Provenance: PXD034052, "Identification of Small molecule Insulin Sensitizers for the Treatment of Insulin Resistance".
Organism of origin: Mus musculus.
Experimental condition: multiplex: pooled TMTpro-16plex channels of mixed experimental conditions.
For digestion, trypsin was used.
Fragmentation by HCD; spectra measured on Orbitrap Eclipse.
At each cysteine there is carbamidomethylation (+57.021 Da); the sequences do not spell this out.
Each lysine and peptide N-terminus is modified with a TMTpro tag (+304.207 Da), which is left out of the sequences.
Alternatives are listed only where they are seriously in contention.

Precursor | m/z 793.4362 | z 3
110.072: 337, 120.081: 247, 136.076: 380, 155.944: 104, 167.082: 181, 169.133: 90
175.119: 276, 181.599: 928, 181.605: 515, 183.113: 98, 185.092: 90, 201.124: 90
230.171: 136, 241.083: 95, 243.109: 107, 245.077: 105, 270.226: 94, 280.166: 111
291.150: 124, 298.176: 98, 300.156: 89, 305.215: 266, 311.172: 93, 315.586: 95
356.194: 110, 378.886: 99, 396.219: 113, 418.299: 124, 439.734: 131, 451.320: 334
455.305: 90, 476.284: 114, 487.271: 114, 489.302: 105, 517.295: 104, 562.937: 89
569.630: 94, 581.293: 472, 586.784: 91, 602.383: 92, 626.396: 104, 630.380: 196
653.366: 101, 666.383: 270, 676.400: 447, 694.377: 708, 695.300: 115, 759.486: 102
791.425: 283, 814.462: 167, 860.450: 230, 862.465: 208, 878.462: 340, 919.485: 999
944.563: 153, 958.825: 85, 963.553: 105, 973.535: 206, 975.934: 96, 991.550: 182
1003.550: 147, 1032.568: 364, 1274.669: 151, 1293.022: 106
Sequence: EM[+15.9949]LPSILNQLGADSLTSLR
Estimated probability: 99%
Mods: oxidation on M2
Molecular formula: C96[13C]7H177N25[15N]2O34S
Theoretical neutral mass: 2377.2848 Da
Precursor error: +0.8 ppm
Explained intensity: 56%
Backbone bonds with an ion: 13 of 18
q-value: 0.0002
Organism: Mus musculus
Neutral mass: 2377.287 Da
Termini: one end was not made by the enzyme
Order not shown by the fragments: E1-M2, N8-Q9, S14-L15, T16-L18
Peaks accounted for: 167.082 [int(PS-H2O)], 175.119 [y1], 183.113 [int(SI-H2O)], 185.092 [int(PS)], 201.124 [int(SI)], 243.109 [int(NQ)], 280.166 [int(LPS-H2O)], 298.176 [int(LPS)], 305.215 [intact tag], 356.194 [int(LNQ)], 396.219 [y7++], 476.284 [y4], 517.295 [b2-CH4SO], 581.293 [b2], 630.380 [b3-CH4SO], 653.366 [int(PSILNQ)], 666.383 [a3], 676.400 [y6], 694.377 [b3], 791.425 [b4], 814.462 [b5-CH4SO], 860.450 [b5-H2O], 862.465 [y8], 878.462 [b5], 919.485 [y9], 963.553 [a6], 973.535 [b6-H2O], 991.550 [b6], 1032.568 [y10], 1274.669 [y12]